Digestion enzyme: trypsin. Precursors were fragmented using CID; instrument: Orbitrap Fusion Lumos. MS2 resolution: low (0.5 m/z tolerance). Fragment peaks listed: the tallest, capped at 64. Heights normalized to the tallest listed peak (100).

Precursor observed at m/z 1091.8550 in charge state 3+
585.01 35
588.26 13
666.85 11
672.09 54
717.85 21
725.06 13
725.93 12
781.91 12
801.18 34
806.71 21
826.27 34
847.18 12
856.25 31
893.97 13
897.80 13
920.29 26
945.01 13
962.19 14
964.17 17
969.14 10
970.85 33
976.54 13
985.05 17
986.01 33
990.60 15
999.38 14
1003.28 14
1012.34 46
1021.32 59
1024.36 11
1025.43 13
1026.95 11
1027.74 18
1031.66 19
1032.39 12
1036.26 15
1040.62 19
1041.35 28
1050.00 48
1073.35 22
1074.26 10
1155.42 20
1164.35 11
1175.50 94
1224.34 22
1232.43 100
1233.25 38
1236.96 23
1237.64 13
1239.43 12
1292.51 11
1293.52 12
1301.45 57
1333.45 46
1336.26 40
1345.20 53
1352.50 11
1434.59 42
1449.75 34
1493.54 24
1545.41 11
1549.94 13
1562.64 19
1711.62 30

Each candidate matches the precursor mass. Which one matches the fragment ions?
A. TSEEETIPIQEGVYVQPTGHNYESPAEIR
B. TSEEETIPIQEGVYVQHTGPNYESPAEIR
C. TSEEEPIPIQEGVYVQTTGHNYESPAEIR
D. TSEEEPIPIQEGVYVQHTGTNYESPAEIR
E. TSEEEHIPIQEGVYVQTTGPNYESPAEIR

Answer: E

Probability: 99%
Fragment ions:
y5: 585.01
y6: 672.09
y7: 801.18
y8: 964.17
y10: 1175.50
y10++: 588.26
y11: 1232.43
y12: 1333.45
y13: 1434.59
y13++: 717.85
y14: 1562.64
y14++: 781.91
y22++: 1224.34
y26+++: 986.01
b7: 826.27
b9: 1036.26
b10: 1164.35
b11: 1293.52
b13: 1449.75
b14++: 806.71
b15: 1711.62
b15++: 856.25
b16++: 920.29
b17++: 970.85
b18++: 1021.32
b19++: 1050.00
b21++: 1155.42
b22++: 1236.96
b23++: 1301.45
b24++: 1345.20
b27++: 1493.54
b28++: 1549.94
b18-H2O++: 1012.34
b23-H2O++: 1292.51
y11 M+1: 1233.25